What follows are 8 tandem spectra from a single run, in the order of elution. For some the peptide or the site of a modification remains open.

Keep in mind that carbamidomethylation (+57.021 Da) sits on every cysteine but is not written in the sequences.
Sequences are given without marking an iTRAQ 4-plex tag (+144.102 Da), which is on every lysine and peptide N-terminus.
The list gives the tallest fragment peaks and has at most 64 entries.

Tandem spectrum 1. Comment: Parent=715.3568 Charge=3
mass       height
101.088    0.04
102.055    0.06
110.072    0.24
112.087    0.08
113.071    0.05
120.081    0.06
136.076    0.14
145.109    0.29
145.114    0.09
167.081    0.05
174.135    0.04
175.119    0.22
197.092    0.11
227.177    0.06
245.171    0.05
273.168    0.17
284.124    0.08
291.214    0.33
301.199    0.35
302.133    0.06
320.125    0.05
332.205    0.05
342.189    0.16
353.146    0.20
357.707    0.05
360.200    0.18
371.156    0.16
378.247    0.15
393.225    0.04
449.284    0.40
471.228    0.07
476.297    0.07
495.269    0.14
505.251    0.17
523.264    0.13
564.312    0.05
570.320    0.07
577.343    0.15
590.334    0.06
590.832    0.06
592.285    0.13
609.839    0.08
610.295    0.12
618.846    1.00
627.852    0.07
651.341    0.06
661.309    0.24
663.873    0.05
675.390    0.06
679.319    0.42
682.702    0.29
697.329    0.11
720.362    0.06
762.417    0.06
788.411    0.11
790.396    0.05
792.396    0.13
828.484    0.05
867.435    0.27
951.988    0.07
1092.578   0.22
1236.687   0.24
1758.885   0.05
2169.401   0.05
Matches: {"GASYSSIPKFS(ph)SDASK": "95%"}
Modifications: phosphorylation on S11
Formula: C83[13C]9H147N21[15N]3O32P
Mass error: -3.6 ppm
Protein's organism: Mus musculus
Peaks accounted for: Imm-F 120.081 | Imm-Y 136.076 | intact tag 145.109 | a1 174.135 | a2 245.171 | b2 273.168 | y1 291.214 | a3 332.205 | b3-H2O 342.189 | b3 360.200 | y2 378.247 | y3 449.284 | a4 495.269 | b4-H2O 505.251 | b4 523.264 | y4 564.312 | y8-H3PO4 2+ 570.320 | b9 2+ 590.334 | b9 2+ isotope 590.832 | b5-H2O 592.285 | b5 610.295 | y9-H3PO4 2+ 618.846 | y5 651.341 | b10 2+ 663.873 | y10-H3PO4 2+ 675.390 | b6-H2O 679.319 | precursor-H3PO4 3+ 682.702 | b6 697.329 | y6-H3PO4 720.362 | y12-H3PO4 2+ 762.417 | b7-H2O 792.396 | y7-H3PO4 867.435 | y9-H3PO4 1236.687

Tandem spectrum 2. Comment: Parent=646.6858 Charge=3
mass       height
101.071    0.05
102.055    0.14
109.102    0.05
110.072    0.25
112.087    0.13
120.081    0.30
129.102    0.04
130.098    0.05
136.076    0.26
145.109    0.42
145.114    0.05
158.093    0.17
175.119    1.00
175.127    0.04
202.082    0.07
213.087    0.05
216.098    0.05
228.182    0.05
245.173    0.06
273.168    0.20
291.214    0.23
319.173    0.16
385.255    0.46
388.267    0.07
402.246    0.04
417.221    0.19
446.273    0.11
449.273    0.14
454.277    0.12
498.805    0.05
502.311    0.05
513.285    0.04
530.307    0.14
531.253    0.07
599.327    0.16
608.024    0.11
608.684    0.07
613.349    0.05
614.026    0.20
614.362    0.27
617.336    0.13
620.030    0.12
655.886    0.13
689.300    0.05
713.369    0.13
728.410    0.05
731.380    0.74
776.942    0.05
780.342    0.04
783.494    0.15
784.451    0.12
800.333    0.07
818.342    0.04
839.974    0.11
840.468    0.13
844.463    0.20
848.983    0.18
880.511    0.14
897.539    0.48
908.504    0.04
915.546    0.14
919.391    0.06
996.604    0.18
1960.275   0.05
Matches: {"QSGLSNLVNGKS(ph)PIR": "99%"}
Modifications: phosphorylation on S12
Formula: C74[13C]6H141N24[15N]2O27P
Mass error: +0.9 ppm
Protein's organism: Mus musculus
Peaks accounted for: Imm-Q 101.071 | Imm-R-NH3 112.087 | intact tag 145.109 | y1-NH3 158.093 | y1 175.119 | int(SN) 202.082 | a1 245.173 | b1 273.168 | y3 385.255 | b3 417.221 | y7-H3PO4 2+ 449.273 | y4-H3PO4 454.277 | y8-H3PO4 2+ 498.805 | a4 502.311 | b4 530.307 | b5-H2O 599.327 | precursor-H3PO4 3+ 614.026 | precursor-H3PO4 3+ isotope 614.362 | b5 617.336 | y11-H3PO4 2+ 655.886 | b6-H2O 713.369 | b12-H3PO4 2+ 728.410 | b6 731.380 | b13-H3PO4 2+ 776.942 | y6-H3PO4 783.494 | y14-H3PO4 2+ 784.451 | b7 844.463 | y7-H3PO4 897.539 | y8-H3PO4 996.604

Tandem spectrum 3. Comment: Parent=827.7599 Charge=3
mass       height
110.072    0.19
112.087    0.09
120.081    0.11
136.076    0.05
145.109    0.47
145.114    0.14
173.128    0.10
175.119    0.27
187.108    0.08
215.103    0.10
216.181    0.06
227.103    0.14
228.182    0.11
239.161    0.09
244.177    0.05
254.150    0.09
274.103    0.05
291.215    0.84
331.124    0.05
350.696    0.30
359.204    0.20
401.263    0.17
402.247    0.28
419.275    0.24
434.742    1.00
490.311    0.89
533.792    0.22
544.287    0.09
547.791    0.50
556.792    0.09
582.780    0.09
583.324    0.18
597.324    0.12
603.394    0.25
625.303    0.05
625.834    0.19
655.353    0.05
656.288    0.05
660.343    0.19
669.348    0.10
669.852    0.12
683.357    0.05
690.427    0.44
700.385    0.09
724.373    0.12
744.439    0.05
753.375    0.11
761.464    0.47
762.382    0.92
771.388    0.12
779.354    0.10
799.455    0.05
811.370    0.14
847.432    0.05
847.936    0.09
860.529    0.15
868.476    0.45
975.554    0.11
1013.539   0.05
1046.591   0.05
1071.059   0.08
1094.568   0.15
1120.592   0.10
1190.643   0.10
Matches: {"VDNARVS(ph)PEVGSADVASIAQK": "99%"}
Modifications: phosphorylation on S7
Formula: C96[13C]6H174N29[15N]2O38P
Mass error: +2.5 ppm
Protein's organism: Mus musculus
Peaks accounted for: Imm-R-NH3 112.087 | intact tag 145.109 | int(DV-CO) 187.108 | int(DV) 215.103 | a1 216.181 | int(PE) 227.103 | b1 244.177 | int(SAD) 274.103 | y1 291.215 | int(GSAD) 331.124 | b5 2+ 350.696 | b2 359.204 | y2-H2O 401.263 | y2-NH3 402.247 | y2 419.275 | b7-H3PO4 2+ 434.742 | y3 490.311 | b4 544.287 | b9-H3PO4 2+ 547.791 | b10-H3PO4 2+ 597.324 | y4 603.394 | b11-H3PO4 2+ 625.834 | b12-H3PO4 2+ 669.348 | b12-H3PO4 2+ isotope 669.852 | b5-NH3 683.357 | y5 690.427 | b5 700.385 | y6-NH3 744.439 | y6 761.464 | b14-H3PO4 2+ 762.382 | b6 799.455 | b14 2+ 811.370 | b16-H3PO4 2+ 847.432 | b16-H3PO4 2+ isotope 847.936 | y7 860.529 | b7-H3PO4 868.476 | y8 975.554 | y9 1046.591 | b9-H3PO4 1094.568 | y11 1190.643

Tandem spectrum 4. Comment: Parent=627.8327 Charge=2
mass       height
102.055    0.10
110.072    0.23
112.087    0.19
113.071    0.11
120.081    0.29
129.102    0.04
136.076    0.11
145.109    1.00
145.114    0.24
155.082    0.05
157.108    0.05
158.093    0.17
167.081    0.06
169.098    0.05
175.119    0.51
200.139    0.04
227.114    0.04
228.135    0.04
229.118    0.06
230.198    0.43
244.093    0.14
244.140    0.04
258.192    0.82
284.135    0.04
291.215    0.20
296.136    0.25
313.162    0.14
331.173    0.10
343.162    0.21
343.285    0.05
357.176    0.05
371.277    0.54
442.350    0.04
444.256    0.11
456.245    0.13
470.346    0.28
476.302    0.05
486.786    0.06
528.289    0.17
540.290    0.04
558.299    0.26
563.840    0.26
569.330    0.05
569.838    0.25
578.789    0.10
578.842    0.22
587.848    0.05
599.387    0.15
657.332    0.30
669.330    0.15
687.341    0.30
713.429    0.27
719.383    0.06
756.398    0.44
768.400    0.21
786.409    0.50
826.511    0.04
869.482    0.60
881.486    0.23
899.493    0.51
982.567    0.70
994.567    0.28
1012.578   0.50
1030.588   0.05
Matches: {"LIVENLSS(ph)R": "95%"}
Modifications: phosphorylation on S8
Formula: C48[13C]3H92N14[15N]O19P
Mass error: +0.5 ppm
Peaks accounted for: Imm-E 102.055 | Imm-R-NH3 112.087 | intact tag 145.109 | y1-H2O 157.108 | y1-NH3 158.093 | y1 175.119 | int(NL-CO) 200.139 | int(NL) 228.135 | int(VE) 229.118 | a1 230.198 | int(EN) 244.093 | y2-H3PO4 244.140 | b1 258.192 | y3-H3PO4 331.173 | int(VEN) 343.162 | a2 343.285 | int(ENL) 357.176 | b2 371.277 | a3 442.350 | y4-H3PO4 444.256 | int(IVEN) 456.245 | b3 470.346 | y5-H3PO4 558.299 | precursor-H3PO4 2+ 578.842 | b4 599.387 | y6-H3PO4 687.341 | b5 713.429 | y7-H3PO4 786.409 | b6 826.511 | y8-H3PO4 899.493 | b8-H3PO4 982.567

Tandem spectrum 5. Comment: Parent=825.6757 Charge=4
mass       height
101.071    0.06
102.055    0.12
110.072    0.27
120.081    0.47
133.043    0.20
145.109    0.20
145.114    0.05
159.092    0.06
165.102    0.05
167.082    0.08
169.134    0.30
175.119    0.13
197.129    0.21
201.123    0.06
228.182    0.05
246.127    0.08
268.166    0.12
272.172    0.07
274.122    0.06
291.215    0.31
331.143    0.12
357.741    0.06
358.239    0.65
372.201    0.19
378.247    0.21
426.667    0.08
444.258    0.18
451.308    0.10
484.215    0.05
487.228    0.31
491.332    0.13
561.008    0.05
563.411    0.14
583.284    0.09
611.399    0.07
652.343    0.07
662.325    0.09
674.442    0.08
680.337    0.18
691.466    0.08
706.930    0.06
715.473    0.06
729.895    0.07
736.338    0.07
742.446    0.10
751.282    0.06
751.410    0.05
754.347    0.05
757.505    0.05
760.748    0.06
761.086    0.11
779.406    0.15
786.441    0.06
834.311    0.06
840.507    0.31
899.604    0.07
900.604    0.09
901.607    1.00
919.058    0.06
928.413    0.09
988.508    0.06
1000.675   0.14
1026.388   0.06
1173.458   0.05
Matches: {"DSAS(ph)PSTSSFCLGVPVATSSHVPIQKK": "75%", "DS(ph)ASPSTSSFCLGVPVATSSHVPIQKK": "10%", "something unlisted": "15%"}
These differ only in where the modification sits.
Protein's organism: Mus musculus
Peaks accounted for for the first candidate: Imm-Q 101.071 | Imm-H 110.072 | Imm-F 120.081 | Imm-C(cam) 133.043 | intact tag 145.109 | int(VP-CO) 169.134 | int(VP) 197.129 | int(CL-CO) 246.127 | int(PVA) 268.166 | int(CL) 274.122 | y1 291.215 | int(CLG) 331.143 | y5 2+ 451.308 | b4-H3PO4 487.228 | y2 563.411 | int(PIQK) 611.399 | y3-NH3 674.442 | y3 691.466 | y10 2+ 706.930 | y11 2+ 742.446 | b6-H2O 751.282 | y13 2+ 840.507 | y5 901.607 | y6 1000.675 | b9-H2O 1026.388 | b10-H2O 1173.458

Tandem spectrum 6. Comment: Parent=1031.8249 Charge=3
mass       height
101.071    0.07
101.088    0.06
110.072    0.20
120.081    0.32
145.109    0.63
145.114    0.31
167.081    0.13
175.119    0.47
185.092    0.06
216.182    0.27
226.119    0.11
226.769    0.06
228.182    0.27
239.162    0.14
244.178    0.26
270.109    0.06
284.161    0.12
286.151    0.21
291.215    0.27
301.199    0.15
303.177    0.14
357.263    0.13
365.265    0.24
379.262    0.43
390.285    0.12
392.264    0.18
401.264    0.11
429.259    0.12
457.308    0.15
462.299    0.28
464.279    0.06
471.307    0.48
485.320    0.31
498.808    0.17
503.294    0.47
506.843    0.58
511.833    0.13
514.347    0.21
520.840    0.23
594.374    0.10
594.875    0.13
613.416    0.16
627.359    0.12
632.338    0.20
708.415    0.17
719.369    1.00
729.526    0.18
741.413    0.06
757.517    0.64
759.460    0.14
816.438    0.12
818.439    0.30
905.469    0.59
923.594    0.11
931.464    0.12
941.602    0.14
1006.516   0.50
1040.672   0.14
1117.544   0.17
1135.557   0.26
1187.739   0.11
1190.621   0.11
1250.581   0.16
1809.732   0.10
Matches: {"VLQKPSVFGS(ph)DSDDDETSVSESLQR": "50%", "VLQKPSVFGSDS(ph)DDDETSVSESLQR": "50%"}
These differ only in where the modification sits.
Protein's organism: Mus musculus
Peaks accounted for for the first candidate: Imm-Q 101.071 | Imm-F 120.081 | intact tag 145.109 | int(PS-H2O) 167.081 | y1 175.119 | int(PS) 185.092 | a1 216.182 | b1 244.178 | int(PSV) 284.161 | y2-NH3 286.151 | y2 303.177 | b2 357.263 | b4 2+ 379.262 | int(QK) 401.264 | b6-H2O 2+ 462.299 | b6 2+ 471.307 | b3 485.320 | y4 503.294 | b7-H2O 2+ 511.833 | int(LQK) 514.347 | b7 2+ 520.840 | b8 2+ 594.374 | b8 2+ isotope 594.875 | y5 632.338 | y6 719.369 | a4 729.526 | b4 757.517 | y7 818.439 | y8 905.469 | b6-H2O 923.594 | b6 941.602 | y9 1006.516 | b7 1040.672 | y10-H2O 1117.544 | y10 1135.557 | b8 1187.739 | y11 1250.581

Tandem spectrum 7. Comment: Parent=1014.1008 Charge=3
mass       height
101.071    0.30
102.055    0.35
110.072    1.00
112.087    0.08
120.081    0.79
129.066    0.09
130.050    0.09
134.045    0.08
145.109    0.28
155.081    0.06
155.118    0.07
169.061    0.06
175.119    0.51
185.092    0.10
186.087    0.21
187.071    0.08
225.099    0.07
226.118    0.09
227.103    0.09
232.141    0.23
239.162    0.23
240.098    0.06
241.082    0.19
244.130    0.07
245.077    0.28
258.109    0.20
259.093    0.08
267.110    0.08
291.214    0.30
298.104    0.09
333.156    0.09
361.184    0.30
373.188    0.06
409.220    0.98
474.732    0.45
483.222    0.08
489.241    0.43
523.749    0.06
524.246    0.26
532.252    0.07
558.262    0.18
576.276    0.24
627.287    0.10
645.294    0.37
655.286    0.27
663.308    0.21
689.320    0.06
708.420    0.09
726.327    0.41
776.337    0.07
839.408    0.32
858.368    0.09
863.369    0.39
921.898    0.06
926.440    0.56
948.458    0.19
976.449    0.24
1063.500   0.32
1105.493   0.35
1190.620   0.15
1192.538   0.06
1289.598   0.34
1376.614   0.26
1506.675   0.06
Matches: {"SEQSSMS(ph)IEFGQESPEHSLAMDFSR": "95%"}
Modifications: phosphorylation on S7
Formula: C121[13C]3H191N33[15N]O49PS2
Mass error: +1.9 ppm
Protein's organism: Mus musculus
Peaks accounted for: Imm-Q 101.071 | Imm-E 102.055 | Imm-H 110.072 | Imm-R-NH3 112.087 | Imm-F 120.081 | intact tag 145.109 | y1 175.119 | int(SP) 185.092 | int(GQ) 186.087 | int(HS) 225.099 | int(PE) 227.103 | b1 232.141 | int(EQ-H2O) 240.098 | int(EQ) 258.109 | int(EH) 267.110 | int(FGQ) 333.156 | b2 361.184 | y3 409.220 | b3 489.241 | y4 524.246 | y9 2+ 532.252 | b4-H2O 558.262 | b4 576.276 | y11 2+ 645.294 | y5 655.286 | b5 663.308 | y6 726.327 | b6-H2O 776.337 | y7 839.408 | b7-H3PO4 863.369 | y8 926.440 | b8-H3PO4 976.449 | y9 1063.500 | b9-H3PO4 1105.493 | y10 1192.538 | y11 1289.598 | y12 1376.614

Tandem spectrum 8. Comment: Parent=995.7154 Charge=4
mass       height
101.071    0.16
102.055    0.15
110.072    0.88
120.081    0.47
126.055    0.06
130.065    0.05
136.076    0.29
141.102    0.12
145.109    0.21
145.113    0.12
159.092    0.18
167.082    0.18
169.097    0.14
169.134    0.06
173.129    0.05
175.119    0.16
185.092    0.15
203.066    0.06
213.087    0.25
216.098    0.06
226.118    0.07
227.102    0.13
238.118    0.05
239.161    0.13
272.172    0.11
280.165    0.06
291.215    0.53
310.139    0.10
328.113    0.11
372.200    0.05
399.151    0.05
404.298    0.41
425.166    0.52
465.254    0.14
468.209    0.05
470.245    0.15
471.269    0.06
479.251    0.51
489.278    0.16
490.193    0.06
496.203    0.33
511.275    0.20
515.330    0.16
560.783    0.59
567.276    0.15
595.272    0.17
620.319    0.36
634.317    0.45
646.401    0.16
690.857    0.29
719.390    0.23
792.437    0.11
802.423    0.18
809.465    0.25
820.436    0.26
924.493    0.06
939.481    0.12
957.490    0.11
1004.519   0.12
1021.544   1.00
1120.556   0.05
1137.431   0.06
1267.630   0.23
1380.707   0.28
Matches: {"GTSVMVTHYFLPPDDAVQS(ph)DDDSGTVPDYNQLK": "35%", "GTSVMVTHYFLPPDDAVQSDDDS(ph)GTVPDYNQLK": "35%", "GTSVMVTHYFLPPDDAVQSDDDSGT(ph)VPDYNQLK": "15%"}
These differ only in where the modification sits.
Protein's organism: Mus musculus
Peaks accounted for for the first candidate: Imm-Q 101.071 | Imm-H 110.072 | Imm-F 120.081 | Imm-Y 136.076 | intact tag 145.109 | int(PD-CO) 185.092 | int(DS) 203.066 | int(PD) 213.087 | y1 291.215 | int(PPD) 310.139 | int(PDD) 328.113 | b3-H2O 372.200 | int(PDDA) 399.151 | y2 404.298 | int(PPDD) 425.166 | b8-H2O 2+ 470.245 | b4-H2O 471.269 | b8 2+ 479.251 | b4 489.278 | int(PDYN) 490.193 | int(PPDDA) 496.203 | y7 2+ 511.275 | y3-NH3 515.330 | b9 2+ 560.783 | int(PPDDAV) 595.272 | b5 620.319 | b10 2+ 634.317 | y4 646.401 | b11 2+ 690.857 | b6 719.390 | y5-NH3 792.437 | b7-H2O 802.423 | y5 809.465 | b7 820.436 | y6 924.493 | b8-H2O 939.481 | b8 957.490 | y7-NH3 1004.519 | y7 1021.544 | b9 1120.556 | b10 1267.630 | b11 1380.707

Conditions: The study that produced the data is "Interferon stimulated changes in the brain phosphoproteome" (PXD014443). Derived from Mus musculus. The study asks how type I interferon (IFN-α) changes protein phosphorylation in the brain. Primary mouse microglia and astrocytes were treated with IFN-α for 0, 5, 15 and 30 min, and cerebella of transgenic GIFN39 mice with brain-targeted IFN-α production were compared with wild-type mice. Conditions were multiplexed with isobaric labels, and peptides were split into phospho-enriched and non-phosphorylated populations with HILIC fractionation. Experimental condition: material: primary astrocytes; extract: singly phosphorylated peptides; fraction: 2. The protease used was trypsin. Instrument for these spectra: Q Exactive.